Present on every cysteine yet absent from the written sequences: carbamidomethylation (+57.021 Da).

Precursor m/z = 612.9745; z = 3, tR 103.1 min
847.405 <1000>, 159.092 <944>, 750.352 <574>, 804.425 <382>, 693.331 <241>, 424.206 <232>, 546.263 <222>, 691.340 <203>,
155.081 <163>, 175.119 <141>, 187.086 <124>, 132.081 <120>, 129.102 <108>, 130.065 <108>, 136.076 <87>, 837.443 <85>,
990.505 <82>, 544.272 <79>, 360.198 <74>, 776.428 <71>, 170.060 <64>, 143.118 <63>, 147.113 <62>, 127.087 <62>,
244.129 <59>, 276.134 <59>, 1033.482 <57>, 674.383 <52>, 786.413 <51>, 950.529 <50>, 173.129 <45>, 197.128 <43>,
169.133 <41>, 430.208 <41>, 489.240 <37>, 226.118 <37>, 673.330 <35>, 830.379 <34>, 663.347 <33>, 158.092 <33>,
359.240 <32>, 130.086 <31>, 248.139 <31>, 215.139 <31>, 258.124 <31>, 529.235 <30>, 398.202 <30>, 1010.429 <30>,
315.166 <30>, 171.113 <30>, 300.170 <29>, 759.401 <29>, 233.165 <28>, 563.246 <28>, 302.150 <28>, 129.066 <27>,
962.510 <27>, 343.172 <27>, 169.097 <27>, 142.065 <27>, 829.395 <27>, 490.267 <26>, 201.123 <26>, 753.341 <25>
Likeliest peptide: KDATGAFLWPGFGENAR
How sure: confident, 99%
Other contenders: -
Formula: C84H121N23O24; Calculated mass: 1835.8955 Da; Precursor mass error: +3.4 ppm; Matched intensity: 77%; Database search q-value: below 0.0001; From protein: phosphoenolpyruvate carboxykinase (GTP) (pck2, A0A8C4DW15); Protein positions: 549-565; Order not fixed by the main ion series: K1-D2, T4-A6, N15-A16
Fragment assignments:
847.405 <1000> "y8", 159.092 <944> "immonium W", 750.352 <574> "y7", 804.425 <382> "b8", 693.331 <241> "y6", 424.206 <232> "y8++", 546.263 <222> "y5", 691.340 <203> "b7",
155.081 <163> "int(PG)", 175.119 <141> "y1", 187.086 <124> "?", 132.081 <120> "?", 129.102 <108> "?", 130.065 <108> "?", 136.076 <87> "?", 837.443 <85> "?",
990.505 <82> "b9", 544.272 <79> "b6", 360.198 <74> "y3", 776.428 <71> "a8", 170.060 <64> "?", 143.118 <63> "?", 147.113 <62> "?", 127.087 <62> "int(PG-CO)",
244.129 <59> "b2", 276.134 <59> "int(GAF)", 1033.482 <57> "y9", 674.383 <52> "?", 786.413 <51> "b8-H2O", 950.529 <50> "?", 173.129 <45> "?", 197.128 <43> "?",
169.133 <41> "?", 430.208 <41> "?", 489.240 <37> "y4", 226.118 <37> "b2-H2O", 673.330 <35> "b7-H2O", 830.379 <34> "y8-NH3", 663.347 <33> "a7", 158.092 <33> "y1-NH3",
359.240 <32> "?", 130.086 <31> "?", 248.139 <31> "?", 215.139 <31> "?", 258.124 <31> "?", 529.235 <30> "y5-NH3", 398.202 <30> "b4-H2O", 1010.429 <30> "?",
315.166 <30> "b3", 171.113 <30> "?", 300.170 <29> "int(LW)", 759.401 <29> "?", 233.165 <28> "?", 563.246 <28> "?", 302.150 <28> "int(PGF)", 129.066 <27> "int(GA)",
962.510 <27> "a9", 343.172 <27> "y3-NH3", 169.097 <27> "?", 142.065 <27> "?", 829.395 <27> "y8-H2O", 490.267 <26> "?", 201.123 <26> "?", 753.341 <25> "?"

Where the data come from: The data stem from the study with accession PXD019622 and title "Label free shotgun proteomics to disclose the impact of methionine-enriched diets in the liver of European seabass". The biological material was derived from Dicentrarchus labrax. Recorded for this sample: material: liver; time: 85 days of feeding. The protease here was trypsin. Source instrument: Q Exactive.